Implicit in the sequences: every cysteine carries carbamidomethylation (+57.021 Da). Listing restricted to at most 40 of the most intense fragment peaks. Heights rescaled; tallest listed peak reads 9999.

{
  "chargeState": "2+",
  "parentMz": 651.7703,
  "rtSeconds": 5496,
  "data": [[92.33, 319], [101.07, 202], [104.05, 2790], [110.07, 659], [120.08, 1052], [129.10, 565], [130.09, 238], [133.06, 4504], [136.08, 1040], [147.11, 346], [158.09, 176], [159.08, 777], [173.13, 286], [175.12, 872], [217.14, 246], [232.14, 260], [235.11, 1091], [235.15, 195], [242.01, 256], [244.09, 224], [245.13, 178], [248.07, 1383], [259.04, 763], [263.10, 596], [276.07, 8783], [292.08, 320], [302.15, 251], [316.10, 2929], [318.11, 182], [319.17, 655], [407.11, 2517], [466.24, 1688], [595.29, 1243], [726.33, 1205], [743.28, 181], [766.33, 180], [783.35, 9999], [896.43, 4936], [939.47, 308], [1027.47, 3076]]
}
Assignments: 104.05 = imm. M, 120.08 = imm. F, 158.09 = y1-NH3, 175.12 = y1, 217.14 = internal ML-CO, 232.14 = y2, 235.11 = internal FS, 245.13 = internal ML, 248.07 = a2, 276.07 = b2, 292.08 = internal CM, 302.15 = y3-NH3, 319.17 = y3, 407.11 = b3, 466.24 = y4, 595.29 = y5, 726.33 = y6, 766.33 = y7-NH3, 783.35 = y7, 896.43 = y8, 1027.47 = y9
Shortlist:
1. DCMLGMEFSGR (99%)
Modifications: only the fixed ones
Elemental formula: C52H83N15O18S3
Monoisotopic mass: 1301.5203 Da
Mass error: +4.4 ppm
Backbone bonds with an ion: 9 of 10
Protein's organism: Mus musculus
Neutral mass: 1301.526 Da
Residues the ladder does not order: D1-C2

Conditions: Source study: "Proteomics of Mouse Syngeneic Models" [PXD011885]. Organism(s): Mus musculus. Enzyme used for proteolysis: trypsin. For these measurements the instrument was Q Exactive and fragmentation was done by HCD.